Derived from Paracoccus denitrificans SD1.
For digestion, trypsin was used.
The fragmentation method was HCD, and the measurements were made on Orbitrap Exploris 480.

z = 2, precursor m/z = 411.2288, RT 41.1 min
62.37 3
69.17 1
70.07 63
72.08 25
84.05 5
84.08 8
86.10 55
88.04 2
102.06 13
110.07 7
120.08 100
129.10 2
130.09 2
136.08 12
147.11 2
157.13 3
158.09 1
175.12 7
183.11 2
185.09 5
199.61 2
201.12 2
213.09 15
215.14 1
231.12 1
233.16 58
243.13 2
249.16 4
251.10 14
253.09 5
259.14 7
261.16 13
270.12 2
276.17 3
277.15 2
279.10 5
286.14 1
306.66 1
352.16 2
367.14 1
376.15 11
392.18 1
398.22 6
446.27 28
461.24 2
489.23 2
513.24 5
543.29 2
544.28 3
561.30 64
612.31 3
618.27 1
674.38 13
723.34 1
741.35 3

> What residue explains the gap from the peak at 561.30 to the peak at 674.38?
Between the peaks lies a gap of 113.08, matching leucine or isoleucine (L/I), for which the residue mass is 113.08.

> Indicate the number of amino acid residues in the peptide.
A total of 7 residues.

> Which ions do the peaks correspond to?
86.10: Imm-L/I, 120.08: Imm-F, 158.09: y1-NH3, 175.12: y1, 215.14: internal IT, 233.16: a2, 259.14: y2-NH3, 261.16: b2, 276.17: y2, 286.14: internal LN[Deamidated]G, 446.27: y4, 543.29: y5-H2O, 544.28: y5-NH3, 561.30: y5, 674.38: y6

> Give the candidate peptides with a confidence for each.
{"FLN[Deamidated]GITR": "very strong"}